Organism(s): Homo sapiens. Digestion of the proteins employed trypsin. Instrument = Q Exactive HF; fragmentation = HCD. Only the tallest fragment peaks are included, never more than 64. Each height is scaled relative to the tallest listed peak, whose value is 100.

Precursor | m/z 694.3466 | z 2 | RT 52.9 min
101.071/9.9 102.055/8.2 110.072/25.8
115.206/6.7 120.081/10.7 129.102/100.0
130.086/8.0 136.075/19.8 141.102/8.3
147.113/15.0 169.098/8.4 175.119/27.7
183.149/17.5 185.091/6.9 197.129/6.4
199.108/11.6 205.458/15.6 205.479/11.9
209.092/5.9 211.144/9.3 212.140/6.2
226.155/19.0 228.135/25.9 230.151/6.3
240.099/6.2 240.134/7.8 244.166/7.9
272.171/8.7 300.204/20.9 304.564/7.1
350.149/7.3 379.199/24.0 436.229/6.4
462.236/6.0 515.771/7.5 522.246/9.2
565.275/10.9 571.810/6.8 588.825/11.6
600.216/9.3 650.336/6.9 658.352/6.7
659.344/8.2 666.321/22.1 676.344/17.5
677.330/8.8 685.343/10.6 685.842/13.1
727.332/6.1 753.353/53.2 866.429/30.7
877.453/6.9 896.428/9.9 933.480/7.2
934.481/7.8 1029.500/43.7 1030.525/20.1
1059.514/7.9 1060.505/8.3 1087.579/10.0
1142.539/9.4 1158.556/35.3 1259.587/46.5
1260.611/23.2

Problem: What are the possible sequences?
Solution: KTEYISTEFNR [almost certain]

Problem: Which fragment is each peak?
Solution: y6 at 753.353, y10 at 1259.587, y8 at 1029.500, y9 at 1158.556, y7 at 866.429, y1 at 175.119, y5 at 666.321, imm(Y) at 136.075, precursor-NH3++ at 685.842, y4 at 565.275, imm(F) at 120.081, precursor-H2O++ at 685.343, b4 at 522.246, imm(E) at 102.055, y3 at 436.229, b2 at 230.151, b2-H2O at 212.140

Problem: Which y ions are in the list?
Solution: y1, y3, y4, y5, y6, y7, y8, y9 and y10.

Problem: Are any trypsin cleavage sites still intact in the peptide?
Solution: 1, located after K1.